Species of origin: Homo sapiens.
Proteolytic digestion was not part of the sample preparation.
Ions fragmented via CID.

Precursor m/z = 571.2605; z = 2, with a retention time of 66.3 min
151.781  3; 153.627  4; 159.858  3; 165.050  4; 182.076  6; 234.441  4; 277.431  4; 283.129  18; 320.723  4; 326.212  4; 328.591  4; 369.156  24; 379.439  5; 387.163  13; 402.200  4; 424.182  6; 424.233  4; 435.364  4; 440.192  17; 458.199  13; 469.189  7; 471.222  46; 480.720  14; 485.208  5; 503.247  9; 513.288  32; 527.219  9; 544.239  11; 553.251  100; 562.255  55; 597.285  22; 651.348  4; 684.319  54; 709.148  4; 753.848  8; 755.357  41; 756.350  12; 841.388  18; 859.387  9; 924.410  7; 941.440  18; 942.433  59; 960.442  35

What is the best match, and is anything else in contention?
1. EAWASKDATY (confidence 0.99)

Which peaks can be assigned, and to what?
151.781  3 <unknown>; 153.627  4 <unknown>; 159.858  3 <unknown>; 165.050  4 <unknown>; 182.076  6 <unknown>; 234.441  4 <unknown>; 277.431  4 <unknown>; 283.129  18 <y2+>; 320.723  4 <unknown>; 326.212  4 <unknown>; 328.591  4 <unknown>; 369.156  24 <b3-H2O+>; 379.439  5 <unknown>; 387.163  13 <b3+>; 402.200  4 <int. ASKD>; 424.182  6 <unknown>; 424.233  4 <unknown>; 435.364  4 <unknown>; 440.192  17 <b4-H2O+>; 458.199  13 <b4+>; 469.189  7 <y4+>; 471.222  46 <y8++>; 480.720  14 <b9++>; 485.208  5 <unknown>; 503.247  9 <unknown>; 513.288  32 <unknown>; 527.219  9 <b5-H2O+>; 544.239  11 <unknown>; 553.251  100 <unknown>; 562.255  55 <p-H2O++>; 597.285  22 <y5+>; 651.348  4 <unknown>; 684.319  54 <y6+>; 709.148  4 <unknown>; 753.848  8 <unknown>; 755.357  41 <y7+>; 756.350  12 <unknown>; 841.388  18 <b8-H2O+>; 859.387  9 <b8+>; 924.410  7 <y8-NH3+>; 941.440  18 <y8+>; 942.433  59 <b9-H2O+>; 960.442  35 <b9+>

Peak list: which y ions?
y2, y4, y5, y6, y7 and y8.

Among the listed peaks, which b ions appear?
b3, b4, b8 and b9.